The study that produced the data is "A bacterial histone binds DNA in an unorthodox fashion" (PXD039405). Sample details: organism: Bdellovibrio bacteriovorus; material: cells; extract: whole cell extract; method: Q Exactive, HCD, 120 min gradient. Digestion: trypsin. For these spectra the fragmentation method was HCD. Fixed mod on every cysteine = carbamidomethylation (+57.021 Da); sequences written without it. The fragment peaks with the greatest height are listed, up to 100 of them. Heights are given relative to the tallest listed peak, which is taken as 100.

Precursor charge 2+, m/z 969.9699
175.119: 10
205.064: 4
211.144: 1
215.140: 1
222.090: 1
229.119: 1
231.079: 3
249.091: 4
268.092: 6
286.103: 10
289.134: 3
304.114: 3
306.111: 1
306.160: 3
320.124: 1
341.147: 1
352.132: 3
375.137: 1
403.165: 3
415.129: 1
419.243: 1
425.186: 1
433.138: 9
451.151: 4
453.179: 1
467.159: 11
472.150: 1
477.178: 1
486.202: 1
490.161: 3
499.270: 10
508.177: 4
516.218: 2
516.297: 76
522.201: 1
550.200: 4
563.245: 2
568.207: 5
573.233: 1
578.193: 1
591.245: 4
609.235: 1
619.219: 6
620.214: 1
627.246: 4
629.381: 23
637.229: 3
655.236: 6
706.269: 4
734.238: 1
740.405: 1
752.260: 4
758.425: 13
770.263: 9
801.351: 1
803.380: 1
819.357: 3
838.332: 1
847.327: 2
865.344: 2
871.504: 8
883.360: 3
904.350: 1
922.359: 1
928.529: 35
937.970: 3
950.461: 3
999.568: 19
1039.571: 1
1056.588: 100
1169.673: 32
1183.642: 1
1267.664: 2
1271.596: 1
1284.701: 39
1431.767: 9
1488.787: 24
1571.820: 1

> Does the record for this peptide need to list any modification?
Yes, this peptide carries oxidation on M4.

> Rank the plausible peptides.
1. DSTM(ox)GFDIGAGLEIPLMR (0.99)

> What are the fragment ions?
175.12 (y1), 205.06 (internal M(ox)G), 211.14 (internal IP), 229.12 (internal DI), 231.08 (internal TM(ox)-H2O), 249.09 (internal TM(ox)), 286.10 (b3-H2O), 289.13 (y2-NH3), 304.11 (b3), 306.11 (internal TM(ox)G), 306.16 (y2), 320.12 (internal GFD), 352.13 (internal M(ox)GF), 419.24 (y3), 433.14 (b4-H2O), 451.15 (b4), 453.18 (internal TM(ox)GF), 467.16 (internal M(ox)GFD), 490.16 (b5-H2O), 499.27 (y4-NH3), 508.18 (b5), 516.30 (y4), 591.25 (b6-CH4SO), 627.25 (a6), 629.38 (y5), 637.23 (b6-H2O), 655.24 (b6), 706.27 (b7-CH4SO), 752.26 (b7-H2O), 758.43 (y6), 770.26 (b7), 819.36 (b8-CH4SO), 865.34 (b8-H2O), 871.50 (y7), 922.36 (b9-H2O), 928.53 (y8), 937.97 (precursor-CH4SO²⁺), 999.57 (y9), 1039.57 (y10-NH3), 1056.59 (y10), 1169.67 (y11), 1267.66 (y12-NH3), 1284.70 (y12), 1431.77 (y13), 1488.79 (y14), 1571.82 (y15-CH4SO)

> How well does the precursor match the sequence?
Theoretical m/z = 969.9686, thus error = +1.3 ppm.

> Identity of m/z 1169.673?
What appears at m/z 1169.673 is y11, namely the last 11 residues (IGAGLEIPLMR), charge 1+.

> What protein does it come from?
Outer membrane protein beta-barrel domain-containing protein (B9G79_09355, A0A1Z3N8J2, Bdellovibrio bacteriovorus), residues 190 to 207.

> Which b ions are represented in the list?
b3, b4, b5, b6 and b7.